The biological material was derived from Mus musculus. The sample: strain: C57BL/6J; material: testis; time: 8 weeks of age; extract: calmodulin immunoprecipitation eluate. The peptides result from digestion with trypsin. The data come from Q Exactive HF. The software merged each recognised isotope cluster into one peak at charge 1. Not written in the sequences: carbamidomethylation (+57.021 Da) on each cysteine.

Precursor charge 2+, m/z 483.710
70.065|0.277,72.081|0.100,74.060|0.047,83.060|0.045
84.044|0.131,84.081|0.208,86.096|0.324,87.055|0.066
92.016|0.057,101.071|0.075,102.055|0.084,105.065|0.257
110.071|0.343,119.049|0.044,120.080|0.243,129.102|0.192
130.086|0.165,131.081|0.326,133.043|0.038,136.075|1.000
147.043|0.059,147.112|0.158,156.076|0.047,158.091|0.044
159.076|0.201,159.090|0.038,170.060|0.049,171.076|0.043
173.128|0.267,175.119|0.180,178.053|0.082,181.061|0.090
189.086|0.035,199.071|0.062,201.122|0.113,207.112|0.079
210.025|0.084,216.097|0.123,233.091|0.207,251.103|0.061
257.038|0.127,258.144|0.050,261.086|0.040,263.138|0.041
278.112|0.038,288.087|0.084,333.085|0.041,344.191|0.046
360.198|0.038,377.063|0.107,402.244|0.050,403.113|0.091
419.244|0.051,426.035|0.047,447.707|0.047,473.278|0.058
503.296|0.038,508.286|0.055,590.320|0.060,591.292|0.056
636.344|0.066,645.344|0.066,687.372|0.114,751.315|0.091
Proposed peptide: SQCGDLMR
Reliability: 60%
Also possible: none in contention
Measured neutral mass: 965.405 Da
Explained peaks: imm(Q-NH3) = 84.044 | imm(L/I) = 86.096 | imm(Q) = 101.071 | imm(C(cam)) = 133.043 | y1-NH3 = 158.091 | y1 = 175.119 | b2-NH3 = 199.071 | b2 = 216.097 | y3 = 419.244 | y5 = 591.292 | y6 = 751.315